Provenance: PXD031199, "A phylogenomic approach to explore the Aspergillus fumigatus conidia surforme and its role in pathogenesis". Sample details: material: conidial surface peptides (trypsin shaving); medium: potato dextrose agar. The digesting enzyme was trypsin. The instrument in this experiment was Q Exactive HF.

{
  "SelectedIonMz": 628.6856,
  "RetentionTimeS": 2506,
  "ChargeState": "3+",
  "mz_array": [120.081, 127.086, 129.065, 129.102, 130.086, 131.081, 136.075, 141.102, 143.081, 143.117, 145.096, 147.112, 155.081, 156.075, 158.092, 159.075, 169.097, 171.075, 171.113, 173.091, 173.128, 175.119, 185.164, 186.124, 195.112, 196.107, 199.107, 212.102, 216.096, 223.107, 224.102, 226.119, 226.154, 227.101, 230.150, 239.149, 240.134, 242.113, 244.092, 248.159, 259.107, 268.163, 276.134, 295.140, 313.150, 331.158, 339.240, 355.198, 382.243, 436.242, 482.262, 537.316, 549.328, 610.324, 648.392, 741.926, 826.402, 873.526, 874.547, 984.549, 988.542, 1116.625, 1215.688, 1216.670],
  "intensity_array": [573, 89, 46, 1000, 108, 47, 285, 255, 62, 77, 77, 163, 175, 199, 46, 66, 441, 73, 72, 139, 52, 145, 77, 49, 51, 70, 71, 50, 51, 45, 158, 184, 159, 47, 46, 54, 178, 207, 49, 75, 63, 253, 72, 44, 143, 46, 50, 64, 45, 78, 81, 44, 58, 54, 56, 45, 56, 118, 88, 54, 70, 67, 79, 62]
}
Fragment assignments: 147.112 = y1, 248.159 = y2, 436.242 = y4, 549.328 = y5, 648.392 = y6, 873.526 = y8, 1116.625 = y10, 1215.688 = y11, 741.926 = y14++, 159.075 = b2, 331.158 = b4, 129.102 = y1-H2O, 130.086 = y1-NH3, 230.150 = y2-H2O, 242.113 = b3-H2O, 313.150 = b4-H2O, 610.324 = b13-NH3++, 131.081 = a2
What it could be:
1. ASTAAPAVVDQPKVLSTTK	99%
PTMs: none | Theoretical neutral mass: 1883.0364 Da | Intensity explained: 32% | Bonds covered: 11 of 18 | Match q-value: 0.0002 | Residues the ladder does not order: A1-S2, T3-A4, P6-V8, D10-Q11, P12-K13, S16-T17